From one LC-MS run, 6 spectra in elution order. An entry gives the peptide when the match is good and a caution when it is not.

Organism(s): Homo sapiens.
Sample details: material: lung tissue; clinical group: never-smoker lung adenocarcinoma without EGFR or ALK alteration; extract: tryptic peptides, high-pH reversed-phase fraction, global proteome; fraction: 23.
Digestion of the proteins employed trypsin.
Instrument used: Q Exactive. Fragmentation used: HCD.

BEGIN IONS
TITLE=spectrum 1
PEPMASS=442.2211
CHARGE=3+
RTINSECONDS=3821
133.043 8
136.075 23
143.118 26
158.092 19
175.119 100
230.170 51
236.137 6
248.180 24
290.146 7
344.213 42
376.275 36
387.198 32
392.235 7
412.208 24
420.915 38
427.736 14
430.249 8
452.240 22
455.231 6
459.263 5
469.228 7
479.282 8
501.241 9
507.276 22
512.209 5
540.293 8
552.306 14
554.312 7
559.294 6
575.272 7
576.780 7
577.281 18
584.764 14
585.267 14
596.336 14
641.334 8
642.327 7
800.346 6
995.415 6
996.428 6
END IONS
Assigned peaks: 175.119 y1 | 290.146 y2 | 387.198 y3 | 501.241 y4 | 344.213 b1 | 507.276 b2 | 412.208 b4++ | 469.228 b5++ | 575.272 b7++ | 158.092 y1-NH3 | 800.346 y6-NH3 | 479.282 a2 | 133.043 imm(C(cam)) | 136.075 imm(Y) | 230.170 whole tag
Call: [TMT6plex]-NYC[Carbamidomethyl]RNPDR with an M+1 precursor
Match probability: 0.99
Bond coverage: 6 of 7

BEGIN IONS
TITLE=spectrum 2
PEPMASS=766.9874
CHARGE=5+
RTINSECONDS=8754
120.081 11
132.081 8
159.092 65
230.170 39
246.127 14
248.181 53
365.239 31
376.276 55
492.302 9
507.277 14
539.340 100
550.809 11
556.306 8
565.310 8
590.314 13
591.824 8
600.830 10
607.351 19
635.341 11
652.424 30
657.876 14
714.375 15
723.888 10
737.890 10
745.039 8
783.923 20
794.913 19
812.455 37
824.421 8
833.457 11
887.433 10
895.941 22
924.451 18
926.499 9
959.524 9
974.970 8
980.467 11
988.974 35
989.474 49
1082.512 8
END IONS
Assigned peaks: 376.276 y1 | 959.524 y13++ | 714.375 b6-H2O | 230.170 whole tag
Call: [TMT6plex]-AAASAMAEASSETTSEEGQSIQEPK[TMT6plex]EANSTK[TMT6plex] with an M+3 precursor
Match probability: 0.55
Close rivals: [TMT6plex]-NESSHGGEFGC[Carbamidomethyl]TM[Oxidation]EELRSLMELRGTEAVVK[TMT6plex] with an M+3 precursor 0.15
More than one sequence is compatible with the scan.

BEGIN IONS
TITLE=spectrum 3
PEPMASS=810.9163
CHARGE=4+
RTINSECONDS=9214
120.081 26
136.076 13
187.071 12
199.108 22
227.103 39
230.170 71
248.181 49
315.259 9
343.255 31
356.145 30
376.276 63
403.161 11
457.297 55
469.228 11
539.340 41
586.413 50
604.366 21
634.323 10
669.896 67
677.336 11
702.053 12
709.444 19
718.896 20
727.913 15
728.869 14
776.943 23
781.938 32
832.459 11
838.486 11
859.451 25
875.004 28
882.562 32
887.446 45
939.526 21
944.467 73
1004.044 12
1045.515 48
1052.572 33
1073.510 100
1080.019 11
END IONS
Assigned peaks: 376.276 y1 | 586.413 y3 | 882.562 y6 | 669.896 y9++ | 776.943 y11++ | 343.255 b1 | 457.297 b2 | 604.366 b3 | 887.446 b6 | 944.467 b7 | 1073.510 b8 | 718.896 y10-NH3++ | 315.259 a1 | 859.451 a6 | 1045.515 a8 | 187.071 int(GE) | 199.108 int(EP-CO) | 227.103 int(EP) | 356.145 int(EPE) | 469.228 int(PEEL) | 120.081 imm(F) | 230.170 whole tag
Call: [TMT6plex]-LNFN[Ammonia-loss]GEGEPEELM[Oxidation]VDNWRPAQPLK[TMT6plex]
Match probability: 0.30
Close rivals: [TMT6plex]-LNFN[Ammonia-loss]GEGEP[Oxidation]EELMVDNWRPAQPLK[TMT6plex] 0.05
The peaks do not settle the modification site.

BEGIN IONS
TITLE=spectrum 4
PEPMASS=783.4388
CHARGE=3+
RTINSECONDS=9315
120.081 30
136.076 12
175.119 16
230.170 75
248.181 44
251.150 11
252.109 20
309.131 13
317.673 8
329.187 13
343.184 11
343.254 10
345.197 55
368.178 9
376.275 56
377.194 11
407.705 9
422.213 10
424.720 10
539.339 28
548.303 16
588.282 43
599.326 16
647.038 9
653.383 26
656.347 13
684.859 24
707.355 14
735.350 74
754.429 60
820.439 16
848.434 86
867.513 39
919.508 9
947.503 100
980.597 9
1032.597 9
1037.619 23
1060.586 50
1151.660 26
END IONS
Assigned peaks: 376.275 y1 | 539.339 y2 | 653.383 y3 | 754.429 y4 | 867.513 y5 | 980.597 y6 | 1037.619 y7 | 1151.660 y8 | 345.197 b1 | 588.282 b3 | 735.350 b4 | 848.434 b5 | 947.503 b6 | 1060.586 b7 | 599.326 b8++ | 656.347 b9++ | 684.859 b10++ | 707.355 a4 | 820.439 a5 | 919.508 a6 | 1032.597 a7 | 251.150 int(IH) | 252.109 int(HN) | 309.131 int(HNG) | 422.213 int(IHNG) | 120.081 imm(F) | 136.076 imm(Y) | 230.170 whole tag
Call: [TMT6plex]-N[Deamidated]NEFIVIHNGIITNYK[TMT6plex]
Match probability: 0.95
Bond coverage: 14 of 15
Source protein: Glutamine--fructose-6-phosphate aminotransferase [isomerizing] 1 (GFPT1, Q06210)
Protein positions: 115-130
Species: Homo sapiens

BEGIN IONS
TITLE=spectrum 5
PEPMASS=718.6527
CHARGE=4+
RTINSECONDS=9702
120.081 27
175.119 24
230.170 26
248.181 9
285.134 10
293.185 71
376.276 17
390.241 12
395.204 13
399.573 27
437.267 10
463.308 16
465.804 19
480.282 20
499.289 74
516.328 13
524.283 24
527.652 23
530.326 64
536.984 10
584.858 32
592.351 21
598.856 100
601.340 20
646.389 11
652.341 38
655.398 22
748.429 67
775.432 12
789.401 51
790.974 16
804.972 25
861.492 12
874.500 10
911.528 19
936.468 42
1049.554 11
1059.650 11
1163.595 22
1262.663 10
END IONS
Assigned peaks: 175.119 y1 | 524.283 y4 | 652.341 y5 | 789.401 y6 | 395.204 y6++ | 936.468 y7 | 1049.554 y8 | 1163.595 y9 | 1262.663 y10 | 465.804 b4++ | 1059.650 b5 | 530.326 b5++ | 598.856 b6++ | 399.573 b6+++ | 655.398 b7++ | 437.267 b7+++ | 480.282 b8+++ | 748.429 b9++ | 499.289 b9+++ | 804.972 b10++ | 536.984 b10+++ | 911.528 b12++ | 646.389 b7-H2O++ | 285.134 int(FH) | 120.081 imm(F) | 230.170 whole tag
Call: [TMT6plex]-TK[TMT6plex]LEEHLEGIVNIFHQYSVR with an M+1 precursor
Match probability: 0.99
Bond coverage: 14 of 19
Source protein: Protein S100-A12 (S100A12, P80511)
Protein positions: 2-21
Species: Homo sapiens

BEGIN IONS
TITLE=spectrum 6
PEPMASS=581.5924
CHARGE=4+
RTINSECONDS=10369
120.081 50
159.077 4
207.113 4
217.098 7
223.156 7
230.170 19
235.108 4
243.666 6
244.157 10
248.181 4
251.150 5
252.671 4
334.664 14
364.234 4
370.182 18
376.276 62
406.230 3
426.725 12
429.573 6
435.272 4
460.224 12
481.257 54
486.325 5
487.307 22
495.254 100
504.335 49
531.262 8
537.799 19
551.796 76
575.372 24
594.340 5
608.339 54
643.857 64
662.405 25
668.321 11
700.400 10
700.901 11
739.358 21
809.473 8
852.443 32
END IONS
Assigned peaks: 376.276 y1 | 504.335 y2 | 252.671 y2++ | 575.372 y3 | 662.405 y4 | 809.473 y5 | 460.224 b2 | 531.262 b3 | 668.321 b4 | 334.664 b4++ | 739.358 b5 | 370.182 b5++ | 852.443 b6 | 426.725 b6++ | 495.254 b7++ | 551.796 b8++ | 608.339 b9++ | 643.857 b10++ | 429.573 b10+++ | 700.400 b11++ | 486.325 y2-H2O | 487.307 y2-NH3 | 244.157 y2-NH3++ | 159.077 int(SA) | 207.113 int(FS-CO) | 217.098 int(FS-H2O) | 223.156 int(LH-CO) | 235.108 int(FS) | 251.150 int(LH) | 364.234 int(LHL) | 435.272 int(ALHL) | 120.081 imm(F) | 230.170 whole tag | 700.901 b11++ isotope
Call: [TMT6plex]-DDAHALHLLALLFSAQK[TMT6plex] with an M+2 precursor
Match probability: 0.99
Bond coverage: 15 of 16
Source protein: Tetratricopeptide repeat protein 7A (TTC7A, Q9ULT0)
Protein positions: 564-580
Species: Homo sapiens